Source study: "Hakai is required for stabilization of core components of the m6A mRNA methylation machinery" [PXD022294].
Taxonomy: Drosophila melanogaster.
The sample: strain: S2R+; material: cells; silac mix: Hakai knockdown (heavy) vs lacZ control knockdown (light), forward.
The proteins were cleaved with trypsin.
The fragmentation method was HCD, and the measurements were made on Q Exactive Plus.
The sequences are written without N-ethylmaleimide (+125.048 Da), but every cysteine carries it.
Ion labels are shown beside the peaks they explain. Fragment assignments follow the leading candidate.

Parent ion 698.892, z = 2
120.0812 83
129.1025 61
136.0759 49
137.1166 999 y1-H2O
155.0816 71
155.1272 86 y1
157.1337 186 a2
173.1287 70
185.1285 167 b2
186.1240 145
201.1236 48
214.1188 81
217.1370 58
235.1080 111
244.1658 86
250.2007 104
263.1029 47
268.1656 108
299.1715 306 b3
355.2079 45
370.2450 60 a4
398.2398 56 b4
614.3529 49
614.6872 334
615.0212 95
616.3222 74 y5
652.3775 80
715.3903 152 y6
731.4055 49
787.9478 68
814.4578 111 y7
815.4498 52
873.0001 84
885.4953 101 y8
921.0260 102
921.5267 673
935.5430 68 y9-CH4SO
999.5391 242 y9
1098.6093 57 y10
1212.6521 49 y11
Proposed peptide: AINVNAVVNSLM[Oxidation]K[Label:13C(6)15N(2)]
Reliability: very strong
Runners-up: none in contention
Modifications: oxidation on M12 and a heavy SILAC label on K13
Chemical formula: C53[13C]6H105N15[15N]2O19S
Explained intensity: 50%
Bonds covered: 8 of 12
Protein match: Signal recognition particle receptor subunit alpha homolog (SrpRalpha, Q9U5L1)
Position in protein: 602-614
Species: Drosophila melanogaster
Neutral mass: 1395.769 Da